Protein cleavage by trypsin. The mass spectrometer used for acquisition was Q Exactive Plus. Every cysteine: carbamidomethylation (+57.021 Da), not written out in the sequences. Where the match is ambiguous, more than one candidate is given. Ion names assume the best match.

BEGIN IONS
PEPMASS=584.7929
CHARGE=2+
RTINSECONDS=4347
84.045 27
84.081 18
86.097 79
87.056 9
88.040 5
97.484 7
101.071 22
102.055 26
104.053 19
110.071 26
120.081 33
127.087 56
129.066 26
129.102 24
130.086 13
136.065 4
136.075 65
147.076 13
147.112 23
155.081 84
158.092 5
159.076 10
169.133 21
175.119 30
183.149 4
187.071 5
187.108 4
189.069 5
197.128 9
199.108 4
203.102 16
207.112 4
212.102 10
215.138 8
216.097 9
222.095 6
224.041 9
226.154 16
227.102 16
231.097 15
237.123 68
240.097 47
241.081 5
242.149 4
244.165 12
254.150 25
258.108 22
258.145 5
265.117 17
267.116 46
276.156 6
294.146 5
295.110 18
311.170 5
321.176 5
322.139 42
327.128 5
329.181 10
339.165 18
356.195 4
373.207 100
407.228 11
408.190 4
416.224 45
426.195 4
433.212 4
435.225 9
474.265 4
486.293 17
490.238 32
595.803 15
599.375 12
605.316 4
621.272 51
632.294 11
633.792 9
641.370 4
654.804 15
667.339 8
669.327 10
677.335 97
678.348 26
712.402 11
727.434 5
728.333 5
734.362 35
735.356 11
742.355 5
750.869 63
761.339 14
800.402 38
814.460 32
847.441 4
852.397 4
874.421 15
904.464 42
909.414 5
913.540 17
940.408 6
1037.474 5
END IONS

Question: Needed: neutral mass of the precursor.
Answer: Subtract 1.00728 from the m/z and multiply the result by 2: 1167.571 Da.

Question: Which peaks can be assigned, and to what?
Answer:
175.119,y1+
433.212,y4+
490.238,y5+
621.272,y6+
734.362,y7+
847.441,y8+
904.464,y9+
265.117,b2+
322.139,b3+
435.225,b4+
158.092,y1-NH3+
237.123,a2+
294.146,a3+
407.228,a4+
86.097,immonium L/I
87.056,immonium N
104.053,immonium M
136.075,immonium Y

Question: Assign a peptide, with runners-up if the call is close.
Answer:
1. TYGLIMGGSNR (almost certain)

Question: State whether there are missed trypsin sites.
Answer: The peptide contains none.

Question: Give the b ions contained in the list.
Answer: b2, b3 and b4.

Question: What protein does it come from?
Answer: ATP-dependent RNA helicase DDX18 (Ddx18, Q8K363), residues 271 to 281.